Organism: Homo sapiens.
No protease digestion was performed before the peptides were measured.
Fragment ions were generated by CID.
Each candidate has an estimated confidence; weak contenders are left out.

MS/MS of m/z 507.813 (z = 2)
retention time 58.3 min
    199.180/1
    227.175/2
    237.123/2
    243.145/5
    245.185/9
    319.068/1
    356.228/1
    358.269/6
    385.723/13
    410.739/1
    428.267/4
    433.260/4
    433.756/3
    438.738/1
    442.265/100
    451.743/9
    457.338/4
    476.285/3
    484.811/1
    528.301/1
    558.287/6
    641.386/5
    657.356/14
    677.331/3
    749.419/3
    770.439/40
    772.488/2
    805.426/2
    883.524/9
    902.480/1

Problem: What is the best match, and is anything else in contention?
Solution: NKTDVVLIL (confidence 99%)

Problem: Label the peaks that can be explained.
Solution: 227.175 is y2-H2O | 243.145 is b2 | 245.185 is y2 | 358.269 is y3 | 385.723 is b7++ | 433.260 is b8-H2O++ | 433.756 is b8-NH3++ | 442.265 is b8++ | 457.338 is y4 | 558.287 is b5 | 657.356 is b6 | 770.439 is b7 | 883.524 is b8

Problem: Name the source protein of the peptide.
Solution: Death-associated protein kinase 3 (DAPK3, O43293), residues 85 to 93.